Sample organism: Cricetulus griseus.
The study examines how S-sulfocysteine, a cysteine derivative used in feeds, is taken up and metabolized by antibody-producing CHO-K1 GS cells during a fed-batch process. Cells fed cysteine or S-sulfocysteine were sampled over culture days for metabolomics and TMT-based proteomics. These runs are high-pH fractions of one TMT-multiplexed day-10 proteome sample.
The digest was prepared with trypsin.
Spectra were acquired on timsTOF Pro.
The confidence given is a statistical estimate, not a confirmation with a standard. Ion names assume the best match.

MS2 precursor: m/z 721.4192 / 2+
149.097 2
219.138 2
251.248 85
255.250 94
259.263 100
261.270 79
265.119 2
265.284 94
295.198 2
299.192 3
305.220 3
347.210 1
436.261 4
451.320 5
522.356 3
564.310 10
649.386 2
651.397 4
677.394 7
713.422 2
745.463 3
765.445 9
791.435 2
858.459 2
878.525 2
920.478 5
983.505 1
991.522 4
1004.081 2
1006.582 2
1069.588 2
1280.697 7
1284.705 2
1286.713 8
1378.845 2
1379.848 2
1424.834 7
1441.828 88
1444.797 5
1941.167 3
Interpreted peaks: 451.32 = y1 +K[+304.2071], 522.36 = y2 +A, 651.40 = y3 +E, 765.45 = y4 +N, 878.53 = y5 +I, 1006.58 = y6 +Q, 436.26 = b1 +[+304.2071]-M, 564.31 = b2 +Q, 677.39 = b3 +I, 791.44 = b4 +N, 920.48 = b5 +E, 991.52 = b6 +A, 1441.83 = precursor
Proposed peptides:
1. [+304.2071]-MQINEAK[+304.2071]	90%
Theoretical neutral mass: 1440.8256 Da
Precursor error: -1.2 ppm
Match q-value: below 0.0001
Neutral mass: 1440.824 Da
Stretches of unproven order: none